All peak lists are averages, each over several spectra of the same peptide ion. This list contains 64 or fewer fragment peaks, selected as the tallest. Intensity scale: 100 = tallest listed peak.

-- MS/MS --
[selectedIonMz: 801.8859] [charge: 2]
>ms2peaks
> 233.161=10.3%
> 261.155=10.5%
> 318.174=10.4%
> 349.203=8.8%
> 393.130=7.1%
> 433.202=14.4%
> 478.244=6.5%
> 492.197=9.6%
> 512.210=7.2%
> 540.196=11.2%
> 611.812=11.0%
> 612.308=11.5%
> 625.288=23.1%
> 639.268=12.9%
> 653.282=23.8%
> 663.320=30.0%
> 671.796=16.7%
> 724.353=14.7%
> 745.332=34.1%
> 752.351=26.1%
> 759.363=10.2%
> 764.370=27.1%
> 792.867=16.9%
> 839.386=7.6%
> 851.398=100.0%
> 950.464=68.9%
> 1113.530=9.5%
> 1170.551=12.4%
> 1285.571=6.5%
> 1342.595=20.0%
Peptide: IFGDGYVSTGGAETTK
How sure: very high
Chemical formula: C70H107N17O26; Calculated monoisotopic mass: 1601.7573 Da; Intensity explained: 87%; Backbone bonds with an ion: 11 of 15; Protein match: Phosphoethanolamine N-methyltransferase 1 (PEAMT1, A0A1D6NER6); Location: 268-283; Species: Zea mays
Peak identities:
y3 +TTK 349.203
y4 +E 478.244
y7 +GGA 663.320
y8 +T 764.370
y9 +S 851.398
y10 +V 950.464
y11 +Y 1113.530
y12 +G 1170.551
y13 +D 1285.571
y14 +G 1342.595
y14 2+ 671.796
y15 2+ +F 745.332
b2 +IF 261.155
b3 +G 318.174
b4 +D 433.202
b6 +GY 653.282
b7 +V 752.351
b8 +S 839.386
a2 233.161
a6 625.288
a7 724.353
precursor-H2O 2+ 792.867
int GDGY 393.130

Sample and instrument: The sample was prepared from Zea mays. The experiment used CID for fragmentation.